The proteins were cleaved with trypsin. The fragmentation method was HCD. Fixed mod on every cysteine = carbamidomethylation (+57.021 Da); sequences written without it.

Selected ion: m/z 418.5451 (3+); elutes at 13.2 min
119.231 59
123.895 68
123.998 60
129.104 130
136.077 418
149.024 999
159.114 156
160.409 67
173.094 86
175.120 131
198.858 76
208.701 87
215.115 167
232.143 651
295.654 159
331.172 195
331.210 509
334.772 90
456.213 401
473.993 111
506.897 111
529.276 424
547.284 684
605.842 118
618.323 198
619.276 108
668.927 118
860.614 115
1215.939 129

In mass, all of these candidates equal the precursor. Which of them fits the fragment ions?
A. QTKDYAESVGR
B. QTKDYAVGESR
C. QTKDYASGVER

Option A. Match counts for b and y ions: 5 for A, 3 for B and 3 for C.

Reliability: high, 99%
Fragment ions:
ion	m/z
imm(Y)	136.077
y1+	175.120
y2-NH3+	215.115
y2+	232.143
y3+	331.210
b4-NH3+	456.213
y5-H2O+	529.276
y5+	547.284
y6+	618.323
b5-NH3+	619.276